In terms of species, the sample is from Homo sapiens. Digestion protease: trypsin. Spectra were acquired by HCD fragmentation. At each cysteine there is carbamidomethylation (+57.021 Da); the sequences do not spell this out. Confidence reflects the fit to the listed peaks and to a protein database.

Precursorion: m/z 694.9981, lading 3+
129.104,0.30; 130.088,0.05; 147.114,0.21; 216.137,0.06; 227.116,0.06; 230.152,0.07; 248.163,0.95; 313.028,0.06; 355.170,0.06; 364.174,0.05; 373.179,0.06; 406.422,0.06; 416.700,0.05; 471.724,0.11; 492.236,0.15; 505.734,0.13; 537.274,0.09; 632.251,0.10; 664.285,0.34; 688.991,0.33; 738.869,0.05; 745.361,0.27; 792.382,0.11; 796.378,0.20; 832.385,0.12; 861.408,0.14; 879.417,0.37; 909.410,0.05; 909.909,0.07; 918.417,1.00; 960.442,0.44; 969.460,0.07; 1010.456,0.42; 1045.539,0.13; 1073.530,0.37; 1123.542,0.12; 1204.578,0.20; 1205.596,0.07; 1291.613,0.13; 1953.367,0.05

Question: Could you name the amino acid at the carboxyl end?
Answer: Lysine (K).

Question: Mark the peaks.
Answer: y1 +K (147.11) | y2 +T (248.16) | y4 +ED (492.24) | y6 +GD (664.29) | y7 +K (792.38) | y8 +S (879.42) | y9 +M (1010.46) | y9²⁺ (505.73) | y10 +L (1123.54) | b7 (745.36) | b7²⁺ (373.18) | b8 +S (832.39) | b8²⁺ (416.70) | b9 +Q (960.44) | b10 +L (1073.53) | b10²⁺ (537.27) | b11 +M (1204.58) | b12 +S (1291.61) | b14²⁺ +KG (738.87) | b15²⁺ +D (796.38) | b17²⁺ +ED (918.42) | y1-H2O (129.10) | y1-NH3 (130.09) | y2-H2O (230.15) | y8-H2O (861.41) | b2-NH3 (227.12) | b7-H2O²⁺ (364.17) | b9-H2O²⁺ (471.72) | b17-H2O²⁺ (909.41) | b17-NH3²⁺ (909.91) | a10 (1045.54) | prec-H2O³⁺ (688.99) | internal SK (216.14)

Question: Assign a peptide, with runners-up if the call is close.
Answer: SRSPSTESQLMSKGDEDTK, probability 99%

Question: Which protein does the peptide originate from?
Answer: Beta-adducin (ADD2, P35612), residues 528 to 546.

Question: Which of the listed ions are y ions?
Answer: y1, y2, y4, y6, y7, y8, y9 and y10.